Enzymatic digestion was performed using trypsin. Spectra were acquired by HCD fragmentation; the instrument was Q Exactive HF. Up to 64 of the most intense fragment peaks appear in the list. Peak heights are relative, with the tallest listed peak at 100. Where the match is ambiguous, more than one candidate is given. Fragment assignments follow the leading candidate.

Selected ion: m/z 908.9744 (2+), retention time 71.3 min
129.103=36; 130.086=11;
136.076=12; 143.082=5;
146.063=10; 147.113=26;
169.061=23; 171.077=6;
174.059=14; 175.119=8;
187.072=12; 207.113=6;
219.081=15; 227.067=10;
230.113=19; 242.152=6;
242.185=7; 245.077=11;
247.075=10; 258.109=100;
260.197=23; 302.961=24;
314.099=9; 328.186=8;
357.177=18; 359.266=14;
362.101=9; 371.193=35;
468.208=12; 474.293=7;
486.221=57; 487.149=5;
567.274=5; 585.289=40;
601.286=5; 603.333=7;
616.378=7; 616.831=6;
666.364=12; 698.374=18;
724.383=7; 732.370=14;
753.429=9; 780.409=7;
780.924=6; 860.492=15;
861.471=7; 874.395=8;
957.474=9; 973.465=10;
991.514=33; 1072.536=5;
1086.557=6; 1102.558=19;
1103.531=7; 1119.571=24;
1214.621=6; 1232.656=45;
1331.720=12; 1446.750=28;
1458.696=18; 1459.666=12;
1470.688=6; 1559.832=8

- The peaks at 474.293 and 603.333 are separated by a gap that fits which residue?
  Taking the difference yields 129.040, in agreement with glutamate (E), residue mass 129.043.

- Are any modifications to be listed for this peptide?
  Yes, list acetylation on the N-terminus.

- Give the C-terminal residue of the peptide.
  K, that is, lysine.

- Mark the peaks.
  147.113 y1, 260.197 y2, 359.266 y3, 474.293 y4, 603.333 y5, 732.370 y6, 991.514 y8, 1119.571 y9, 1232.656 y10, 616.831 y10(2+), 1331.720 y11, 666.364 y11(2+), 1446.750 y12, 1559.832 y13, 187.072 b2, 258.109 b3, 371.193 b4, 486.221 b5, 585.289 b6, 698.374 b7, 957.474 b9, 1214.621 b11, 129.103 y1-H2O, 130.086 y1-NH3, 242.185 y2-H2O, 169.061 b2-H2O, 468.208 b5-H2O, 567.274 b6-H2O, 230.113 a3, 227.067 int(ED-H2O), 242.152 int(LQ), 245.077 int(ED), 328.186 int(LDV), 357.177 int(GALD)

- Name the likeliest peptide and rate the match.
  [Acetyl]-SGALDVLQMKEEDVLK
Confidence in the match: very high, 99%